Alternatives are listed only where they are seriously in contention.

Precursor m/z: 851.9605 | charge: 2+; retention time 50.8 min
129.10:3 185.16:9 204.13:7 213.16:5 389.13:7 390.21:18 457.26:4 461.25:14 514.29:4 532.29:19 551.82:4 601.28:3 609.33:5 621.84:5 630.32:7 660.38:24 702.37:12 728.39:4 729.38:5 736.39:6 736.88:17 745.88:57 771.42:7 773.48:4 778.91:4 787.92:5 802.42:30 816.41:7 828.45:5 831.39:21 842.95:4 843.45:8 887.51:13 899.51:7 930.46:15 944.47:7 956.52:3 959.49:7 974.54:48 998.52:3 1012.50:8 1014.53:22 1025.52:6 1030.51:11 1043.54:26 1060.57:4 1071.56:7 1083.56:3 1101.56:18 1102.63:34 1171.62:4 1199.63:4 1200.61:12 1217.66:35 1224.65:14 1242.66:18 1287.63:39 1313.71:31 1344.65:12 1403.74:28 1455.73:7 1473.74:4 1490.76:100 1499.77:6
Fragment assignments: 204.13 -> y2 +GK; 390.21 -> y3 +W; 461.25 -> y4 +A; 532.29 -> y5 +A; 660.38 -> y6 +K; 773.48 -> y7 +I; 887.51 -> y8 +N; 974.54 -> y9 +S; 1102.63 -> y10 +K; 551.82 -> y10²⁺; 1217.66 -> y11 +D; 609.33 -> y11²⁺; 1403.74 -> y13 +GE; 702.37 -> y13²⁺; 1490.76 -> y14 +S; 745.88 -> y14²⁺; 802.42 -> y15²⁺ +L; 213.16 -> b2 +VL; 601.28 -> b6; 729.38 -> b7 +K; 816.41 -> b8 +S; 930.46 -> b9 +N; 1043.54 -> b10 +I; 1171.62 -> b11 +K; 1242.66 -> b12 +A; 621.84 -> b12²⁺; 1313.71 -> b13 +A; 1499.77 -> b14 +W; 778.91 -> b15²⁺ +G; 129.10 -> y1-H2O; 956.52 -> y9-H2O; 1473.74 -> y14-NH3; 736.88 -> y14-H2O²⁺; 1025.52 -> b10-H2O; 1224.65 -> b12-H2O; 185.16 -> a2; 842.95 -> precursor-H2O²⁺; 843.45 -> precursor-NH3²⁺; 389.13 -> int. SGED; 457.26 -> int. KAAW
Possible sequences:
* VLSGEDKSNIKAAWGK 0.99
Modified residues: none
Theoretical neutral mass: 1701.9050 Da
Precursor mass error: +0.9 ppm
Intensity explained: 74%
Cleavages seen: 14 of 15
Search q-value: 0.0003
Measured neutral mass: 1701.906 Da
Order taken from the database: G4-E5

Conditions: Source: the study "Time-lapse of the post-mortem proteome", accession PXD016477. Sample: Mus musculus. Recorded for this sample: strain: CBB6F1; material: mandible (dentary); genotype: wild type; treatment: post-mortem at 21 °C; time: 24 h post-mortem. The protease used was trypsin. MS instrument: Q Exactive.